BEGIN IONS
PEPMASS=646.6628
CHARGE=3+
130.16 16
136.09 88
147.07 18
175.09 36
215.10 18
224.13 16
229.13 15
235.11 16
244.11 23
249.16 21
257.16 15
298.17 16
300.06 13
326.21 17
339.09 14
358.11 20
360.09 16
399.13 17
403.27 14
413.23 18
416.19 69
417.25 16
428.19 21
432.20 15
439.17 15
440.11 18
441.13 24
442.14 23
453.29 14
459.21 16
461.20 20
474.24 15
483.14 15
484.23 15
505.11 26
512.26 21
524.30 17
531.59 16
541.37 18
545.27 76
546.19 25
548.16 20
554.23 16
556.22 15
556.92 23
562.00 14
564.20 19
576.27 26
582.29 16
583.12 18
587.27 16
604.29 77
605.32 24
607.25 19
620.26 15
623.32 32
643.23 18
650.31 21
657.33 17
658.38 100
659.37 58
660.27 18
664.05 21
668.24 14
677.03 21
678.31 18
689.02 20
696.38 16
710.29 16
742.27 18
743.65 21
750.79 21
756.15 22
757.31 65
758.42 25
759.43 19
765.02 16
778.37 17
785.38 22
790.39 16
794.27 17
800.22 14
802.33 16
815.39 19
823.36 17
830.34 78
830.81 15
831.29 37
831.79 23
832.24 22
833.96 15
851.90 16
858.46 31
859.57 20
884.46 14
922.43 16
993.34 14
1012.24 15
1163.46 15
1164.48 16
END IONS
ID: YGFHVPEYSTVLEQLR (0.99)
Mods: none
Calculated mass: 1936.9683 Da
Precursor mass error: -0.9 ppm
Explained intensity: 34%
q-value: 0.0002
Source protein: Lytic transglycosylase, catalytic (Tery_2092, Q113J3)
Location: 202-217
Taxon: Trichodesmium erythraeum
Stretches of unproven order: Y1-H4, P6-E7, Q14-L15
Identified fragments:
658.38,y5
136.09,imm Y
830.34,b7
604.29,b5
545.27,y4
416.19,y3
757.31,y6
175.09,y1
858.46,y7
576.27,a5
505.11,b4
758.42,y6 M+1
546.19,y4 M+1
605.32,b5 M+1
417.25,y3 M+1
1163.46,b10-H2O
993.34,b8

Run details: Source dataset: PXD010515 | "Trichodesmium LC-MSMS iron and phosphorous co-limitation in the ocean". The material is from Trichodesmium erythraeum IMS101. Sample conditions: strain: IMS101. The proteins underwent trypsin digestion. Instrument: Orbitrap Fusion. Low-resolution MS/MS; allow 0.5 m/z on fragment masses.